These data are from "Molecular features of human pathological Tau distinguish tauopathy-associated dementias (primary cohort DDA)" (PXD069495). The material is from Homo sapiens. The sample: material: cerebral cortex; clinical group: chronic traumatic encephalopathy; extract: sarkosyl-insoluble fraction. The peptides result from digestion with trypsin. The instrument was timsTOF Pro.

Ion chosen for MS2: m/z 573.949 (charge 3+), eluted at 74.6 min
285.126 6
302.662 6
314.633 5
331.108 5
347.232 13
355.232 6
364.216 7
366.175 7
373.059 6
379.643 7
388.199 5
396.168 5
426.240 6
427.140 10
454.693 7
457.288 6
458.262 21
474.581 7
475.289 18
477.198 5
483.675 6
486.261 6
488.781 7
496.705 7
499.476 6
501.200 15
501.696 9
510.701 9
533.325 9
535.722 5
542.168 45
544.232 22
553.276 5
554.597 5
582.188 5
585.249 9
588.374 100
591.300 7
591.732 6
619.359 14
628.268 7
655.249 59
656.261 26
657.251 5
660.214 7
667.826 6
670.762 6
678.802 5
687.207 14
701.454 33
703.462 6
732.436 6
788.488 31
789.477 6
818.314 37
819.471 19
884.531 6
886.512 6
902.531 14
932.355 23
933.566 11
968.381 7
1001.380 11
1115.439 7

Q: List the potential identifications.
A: DC[Propionamide]HDIYNSLLQLSK
Probability correct: 99%

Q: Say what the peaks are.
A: 347.232 (y3), 475.289 (y4), 588.374 (y5), 701.454 (y6), 788.488 (y7), 902.531 (y8), 427.140 (b3), 542.168 (b4), 655.249 (b5), 818.314 (b6), 932.355 (b7), 458.262 (y4-NH3), 884.531 (y8-H2O), 1001.380 (b8-H2O), 1115.439 (b9-NH3), 678.802 (b11-NH3 2+), 355.232 (internal LLQ), 366.175 (internal HDI)

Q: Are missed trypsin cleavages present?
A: Missed sites: 0.

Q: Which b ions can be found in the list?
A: b3, b4, b5, b6 and b7.

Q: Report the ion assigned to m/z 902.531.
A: At m/z 902.531: y8, corresponding to the last 8 residues (NSLLQLSK), charge 1+.